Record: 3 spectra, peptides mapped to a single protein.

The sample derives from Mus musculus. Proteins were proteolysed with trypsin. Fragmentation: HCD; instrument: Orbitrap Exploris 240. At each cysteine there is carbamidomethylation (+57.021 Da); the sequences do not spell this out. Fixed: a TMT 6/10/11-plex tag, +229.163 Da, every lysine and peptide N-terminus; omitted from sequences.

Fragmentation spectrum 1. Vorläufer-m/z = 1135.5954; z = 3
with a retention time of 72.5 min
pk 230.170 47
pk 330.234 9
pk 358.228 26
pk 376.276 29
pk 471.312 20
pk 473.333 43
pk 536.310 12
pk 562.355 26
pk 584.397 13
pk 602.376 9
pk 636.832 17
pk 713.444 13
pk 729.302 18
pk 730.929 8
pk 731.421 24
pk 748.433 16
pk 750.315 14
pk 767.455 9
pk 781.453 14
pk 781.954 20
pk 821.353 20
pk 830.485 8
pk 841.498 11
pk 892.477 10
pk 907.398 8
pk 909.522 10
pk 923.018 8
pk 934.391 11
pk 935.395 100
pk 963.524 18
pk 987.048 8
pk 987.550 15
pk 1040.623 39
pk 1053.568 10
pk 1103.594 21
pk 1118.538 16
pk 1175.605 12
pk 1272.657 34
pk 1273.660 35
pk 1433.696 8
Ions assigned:
y1 +K 376.276
y2 +W 562.355
y3 +W 748.433
y5 +SQ 963.524
y7 +PD 1175.605
y8 +P 1272.657
y8^2 636.832
b1 +Q 358.228
b2 +L 471.312
b3 +L 584.397
b4 +E 713.444
b5 +Q 841.498
b7 +FD 1103.594
b8^2 +K 730.929
b9^2 +T 781.453
b11^2 +PW 923.018
b12^2 +Q 987.048
a1 330.234
intact tag 230.170
b9^2+i 781.954
b12^2+i 987.550
y8+i 1273.660
Call: QLLEQFDKTPWQCPPDSQWWK (confidence 0.99)

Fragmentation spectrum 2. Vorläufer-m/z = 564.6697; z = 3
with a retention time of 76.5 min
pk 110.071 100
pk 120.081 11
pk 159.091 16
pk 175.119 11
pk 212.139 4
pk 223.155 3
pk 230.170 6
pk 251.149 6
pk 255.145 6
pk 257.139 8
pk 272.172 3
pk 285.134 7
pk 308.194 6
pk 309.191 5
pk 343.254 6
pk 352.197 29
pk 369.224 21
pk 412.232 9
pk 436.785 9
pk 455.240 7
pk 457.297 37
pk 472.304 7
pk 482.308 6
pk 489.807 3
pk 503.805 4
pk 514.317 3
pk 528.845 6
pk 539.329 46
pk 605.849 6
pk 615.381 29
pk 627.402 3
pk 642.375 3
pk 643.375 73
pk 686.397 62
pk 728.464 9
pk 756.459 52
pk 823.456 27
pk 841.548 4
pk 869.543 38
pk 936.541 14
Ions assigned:
y1 +R 175.119
y2 +P 272.172
y3 +P 369.224
y4 +L 482.308
y5 +G 539.329
y6 +F 686.397
y7 +H 823.456
y7^2 412.232
y8 +L 936.541
b1 +L 343.254
b2 +N 457.297
b3 +W 643.375
b4 +I 756.459
b5 +L 869.543
b6^2 +H 503.805
b8^2 +FG 605.849
y2-NH3 255.145
y3-NH3 352.197
a3 615.381
a4 728.464
a5 841.548
LH-CO internal 223.155
LH internal 251.149
HF-CO internal 257.139
HF internal 285.134
LPP internal 308.194
LHFG internal 455.240
imm. H 110.071
imm. F 120.081
imm. W 159.091
intact tag 230.170
Call: LNWILHFGLPPR (confidence 0.99)

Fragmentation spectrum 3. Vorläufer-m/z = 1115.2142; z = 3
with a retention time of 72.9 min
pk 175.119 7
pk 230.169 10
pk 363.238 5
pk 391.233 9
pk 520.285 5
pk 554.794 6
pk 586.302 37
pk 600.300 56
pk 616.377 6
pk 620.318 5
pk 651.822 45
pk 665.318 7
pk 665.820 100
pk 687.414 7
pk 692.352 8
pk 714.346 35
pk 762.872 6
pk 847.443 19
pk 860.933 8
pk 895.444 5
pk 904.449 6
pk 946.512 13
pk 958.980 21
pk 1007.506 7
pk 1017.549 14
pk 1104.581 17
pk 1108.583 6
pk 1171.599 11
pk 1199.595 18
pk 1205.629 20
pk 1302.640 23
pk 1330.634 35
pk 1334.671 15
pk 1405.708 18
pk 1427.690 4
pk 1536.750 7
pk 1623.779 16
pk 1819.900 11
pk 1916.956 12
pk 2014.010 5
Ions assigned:
y1 +R 175.119
y6 616.377
y7 +A 687.414
y8 +C 847.443
y9 +V 946.512
y10 +A 1017.549
y11 +S 1104.581
y12 +T 1205.629
y13 +E 1334.671
y14 +A 1405.708
y15 +M 1536.750
y16 +S 1623.779
y18 +PV 1819.900
y19 +P 1916.956
y19^2 958.980
y20 +P 2014.010
y20^2 1007.506
b4^2 520.285
b5 +C 1199.595
b5^2 600.300
b6 +M 1330.634
b6^2 665.820
b7 +P 1427.690
b7^2 714.346
b8^2 +P 762.872
b10^2 +PV 860.933
b11^2 +S 904.449
b11-H2O^2 895.444
a5 1171.599
a6 1302.640
PPPV internal 391.233
intact tag 230.169
Call: YKECCMPPPVSMAETSAVCAAASVLR (confidence 0.99)

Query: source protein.
2-hydroxyacyl-CoA lyase 1 (Hacl1, Q9QXE0).

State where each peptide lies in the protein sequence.
YKECCMPPPVSMAETSAVCAAASVLR (189-214), LNWILHFGLPPR (286-297), QLLEQFDKTPWQCPPDSQWWK (334-354).

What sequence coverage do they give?
The protein has 581 residues and they cover 59 of them (10%).